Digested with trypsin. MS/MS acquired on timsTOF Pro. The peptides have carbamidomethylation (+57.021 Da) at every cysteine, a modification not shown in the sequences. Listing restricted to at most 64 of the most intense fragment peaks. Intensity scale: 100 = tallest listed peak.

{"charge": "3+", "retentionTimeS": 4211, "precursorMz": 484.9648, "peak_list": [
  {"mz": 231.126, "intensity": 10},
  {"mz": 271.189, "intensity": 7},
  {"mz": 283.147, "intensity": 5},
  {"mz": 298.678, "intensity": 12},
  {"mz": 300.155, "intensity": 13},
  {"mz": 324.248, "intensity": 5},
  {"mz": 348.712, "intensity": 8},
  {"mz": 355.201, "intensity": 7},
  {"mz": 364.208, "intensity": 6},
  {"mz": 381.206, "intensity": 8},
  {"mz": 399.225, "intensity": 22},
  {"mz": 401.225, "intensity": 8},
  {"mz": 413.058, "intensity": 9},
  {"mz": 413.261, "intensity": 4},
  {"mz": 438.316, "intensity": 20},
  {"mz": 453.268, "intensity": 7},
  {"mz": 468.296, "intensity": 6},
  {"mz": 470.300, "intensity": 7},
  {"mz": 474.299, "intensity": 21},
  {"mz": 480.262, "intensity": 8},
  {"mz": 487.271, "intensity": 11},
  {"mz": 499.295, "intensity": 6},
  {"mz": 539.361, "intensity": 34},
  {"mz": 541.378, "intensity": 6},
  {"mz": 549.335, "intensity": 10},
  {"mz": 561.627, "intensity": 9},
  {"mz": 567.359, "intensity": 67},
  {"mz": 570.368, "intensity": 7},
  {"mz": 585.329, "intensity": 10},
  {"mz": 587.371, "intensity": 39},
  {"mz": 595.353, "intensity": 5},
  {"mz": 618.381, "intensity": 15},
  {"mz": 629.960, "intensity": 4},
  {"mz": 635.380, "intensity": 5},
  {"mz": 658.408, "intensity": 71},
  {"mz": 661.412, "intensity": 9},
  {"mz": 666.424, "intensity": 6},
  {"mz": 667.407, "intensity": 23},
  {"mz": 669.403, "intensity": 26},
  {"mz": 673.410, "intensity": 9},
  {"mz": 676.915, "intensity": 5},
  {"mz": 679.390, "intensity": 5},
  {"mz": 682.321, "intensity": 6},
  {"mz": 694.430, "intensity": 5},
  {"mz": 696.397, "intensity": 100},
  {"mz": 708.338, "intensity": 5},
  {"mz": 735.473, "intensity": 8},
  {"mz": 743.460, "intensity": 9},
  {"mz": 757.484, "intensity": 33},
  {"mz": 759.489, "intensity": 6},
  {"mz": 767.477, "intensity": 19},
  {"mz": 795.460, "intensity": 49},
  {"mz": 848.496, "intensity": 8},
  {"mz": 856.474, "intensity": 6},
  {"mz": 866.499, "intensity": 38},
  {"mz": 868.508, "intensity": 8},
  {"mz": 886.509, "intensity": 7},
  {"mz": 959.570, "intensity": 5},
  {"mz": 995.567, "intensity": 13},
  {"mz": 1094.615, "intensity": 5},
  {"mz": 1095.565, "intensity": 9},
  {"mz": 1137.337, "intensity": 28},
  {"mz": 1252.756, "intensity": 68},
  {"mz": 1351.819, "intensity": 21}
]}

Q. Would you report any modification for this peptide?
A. Negative.

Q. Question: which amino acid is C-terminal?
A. Lysine (K)

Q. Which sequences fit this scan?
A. TVRPIEVAIDVLK, very high

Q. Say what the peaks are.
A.
y(4)	474.299
y(5)	587.371
y(6)	658.408
y(7)	757.484
y(8)	886.509
y(11)	1252.756
y(12)	1351.819
b(5)	567.359
b(6)	696.397
b(6)²⁺	348.712
b(7)	795.460
b(8)	866.499
b(10)	1094.615
y(8)-H2O	868.508
y(11)-NH3²⁺	618.381
y(12)-H2O²⁺	667.407
b(8)-H2O	848.496
a(5)	539.361
internal-EVA	300.155

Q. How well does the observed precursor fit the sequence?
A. Theory gives m/z 484.9643; the error is then +1.0 ppm.

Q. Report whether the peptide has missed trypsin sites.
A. It has none.